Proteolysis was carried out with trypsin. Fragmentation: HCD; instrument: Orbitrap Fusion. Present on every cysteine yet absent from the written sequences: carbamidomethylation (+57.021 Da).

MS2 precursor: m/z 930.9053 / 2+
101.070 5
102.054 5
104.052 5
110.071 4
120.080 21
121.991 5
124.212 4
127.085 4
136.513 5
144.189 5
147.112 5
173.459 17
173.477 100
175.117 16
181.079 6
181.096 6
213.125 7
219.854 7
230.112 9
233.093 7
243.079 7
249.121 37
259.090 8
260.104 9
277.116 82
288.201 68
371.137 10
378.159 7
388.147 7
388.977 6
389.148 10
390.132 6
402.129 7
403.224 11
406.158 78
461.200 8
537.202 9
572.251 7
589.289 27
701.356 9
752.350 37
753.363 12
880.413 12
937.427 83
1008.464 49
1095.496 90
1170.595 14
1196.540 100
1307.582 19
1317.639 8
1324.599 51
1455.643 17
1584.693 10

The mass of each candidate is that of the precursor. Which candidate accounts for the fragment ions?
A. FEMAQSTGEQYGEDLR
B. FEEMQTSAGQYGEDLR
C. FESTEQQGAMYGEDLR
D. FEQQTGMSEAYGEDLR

Selected: B, FEEMQTSAGQYGEDLR.

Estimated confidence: 99%
Peak identities:
1196.540  y11
1095.496  y10
937.427  y8
277.116  b2
406.158  b3
288.201  y2
1324.599  y12
1008.464  y9
249.121  a2
752.350  y6
589.289  y5
120.080  imm. F
1307.582  y12-NH3
1455.643  y13
175.117  y1
880.413  y7
403.224  y3
1584.693  y14
371.137  int. EMQ-H2O
389.148  int. EMQ
230.112  int. QT
537.202  b4
260.104  int. MQ
259.090  int. EE
378.159  a3
388.147  b3-H2O
390.132  int. EEM
101.070  imm. Q
102.054  imm. E
104.052  imm. M